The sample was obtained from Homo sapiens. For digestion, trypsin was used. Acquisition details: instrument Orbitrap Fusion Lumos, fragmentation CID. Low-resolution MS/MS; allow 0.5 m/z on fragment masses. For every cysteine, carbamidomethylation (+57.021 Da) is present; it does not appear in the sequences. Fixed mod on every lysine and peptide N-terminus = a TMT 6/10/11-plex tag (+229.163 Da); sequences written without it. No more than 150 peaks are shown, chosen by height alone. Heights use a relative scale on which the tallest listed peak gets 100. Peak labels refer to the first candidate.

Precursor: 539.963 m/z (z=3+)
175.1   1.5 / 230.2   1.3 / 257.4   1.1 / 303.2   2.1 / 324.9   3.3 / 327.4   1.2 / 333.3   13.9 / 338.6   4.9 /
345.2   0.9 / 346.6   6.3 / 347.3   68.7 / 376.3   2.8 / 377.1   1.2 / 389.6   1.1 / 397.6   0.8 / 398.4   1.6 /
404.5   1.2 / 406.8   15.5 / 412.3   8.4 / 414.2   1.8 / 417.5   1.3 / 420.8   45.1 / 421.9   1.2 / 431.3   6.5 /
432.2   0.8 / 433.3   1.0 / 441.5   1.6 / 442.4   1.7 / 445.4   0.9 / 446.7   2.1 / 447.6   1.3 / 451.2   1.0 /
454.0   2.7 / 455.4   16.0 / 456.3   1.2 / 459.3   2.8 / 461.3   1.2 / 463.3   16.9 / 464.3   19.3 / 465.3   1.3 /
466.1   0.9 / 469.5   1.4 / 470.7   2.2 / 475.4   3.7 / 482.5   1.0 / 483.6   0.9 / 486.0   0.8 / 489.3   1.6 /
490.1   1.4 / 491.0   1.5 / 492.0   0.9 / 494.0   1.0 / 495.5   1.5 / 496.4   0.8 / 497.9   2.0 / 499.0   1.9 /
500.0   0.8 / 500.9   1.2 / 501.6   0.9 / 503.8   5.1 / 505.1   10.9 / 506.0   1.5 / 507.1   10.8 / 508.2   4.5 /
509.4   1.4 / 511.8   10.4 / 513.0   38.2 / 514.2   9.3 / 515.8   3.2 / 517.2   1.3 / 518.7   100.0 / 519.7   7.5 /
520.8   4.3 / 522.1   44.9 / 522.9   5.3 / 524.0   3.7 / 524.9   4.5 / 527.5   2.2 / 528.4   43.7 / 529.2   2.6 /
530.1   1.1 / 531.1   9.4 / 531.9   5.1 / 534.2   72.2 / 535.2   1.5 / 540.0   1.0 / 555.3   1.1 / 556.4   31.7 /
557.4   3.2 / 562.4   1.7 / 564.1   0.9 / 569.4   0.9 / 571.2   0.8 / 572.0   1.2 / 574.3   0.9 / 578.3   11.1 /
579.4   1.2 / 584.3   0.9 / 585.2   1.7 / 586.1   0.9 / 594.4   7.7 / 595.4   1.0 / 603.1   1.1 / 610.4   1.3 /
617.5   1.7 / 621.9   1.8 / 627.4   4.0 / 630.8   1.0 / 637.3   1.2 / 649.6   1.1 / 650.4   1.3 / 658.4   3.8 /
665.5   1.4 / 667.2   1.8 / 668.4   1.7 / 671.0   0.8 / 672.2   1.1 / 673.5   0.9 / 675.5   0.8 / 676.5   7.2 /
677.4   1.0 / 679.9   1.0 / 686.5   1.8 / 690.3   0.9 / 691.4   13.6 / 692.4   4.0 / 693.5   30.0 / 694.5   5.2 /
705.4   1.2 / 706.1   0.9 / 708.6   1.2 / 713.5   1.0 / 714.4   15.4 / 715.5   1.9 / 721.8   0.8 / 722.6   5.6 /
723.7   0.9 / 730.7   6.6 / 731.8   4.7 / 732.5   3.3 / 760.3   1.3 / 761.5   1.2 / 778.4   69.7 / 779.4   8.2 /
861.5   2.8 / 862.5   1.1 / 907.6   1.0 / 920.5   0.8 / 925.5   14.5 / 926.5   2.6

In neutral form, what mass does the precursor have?
1616.867 Da, i.e. (m/z − 1.00728) × 3.

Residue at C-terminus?
It is arginine (R).

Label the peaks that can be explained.
303.2	y2+
431.3	y3+
578.3	y4+
691.4	y5+
778.4	y6+
925.5	y7+
463.3	y7++
556.4	b3+
693.5	b4+
347.3	b4++
420.8	b5++
464.3	b6++
594.4	b8++
658.4	b9++
722.6	b10++
676.5	b4-NH3+
455.4	b6-H2O++
511.8	b7-H2O++
528.4	a3+
534.2	prec-H2O+++
432.2	y3+ iso1
557.4	b3+ iso1
579.4	y4+ iso1
677.4	b4-NH3+ iso1
692.4	y5+ iso1
694.5	b4+ iso1
779.4	y6+ iso1
926.5	y7+ iso1

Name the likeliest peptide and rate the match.
#1 VLNHFSIM[+15.9949]QQR, probability 0.99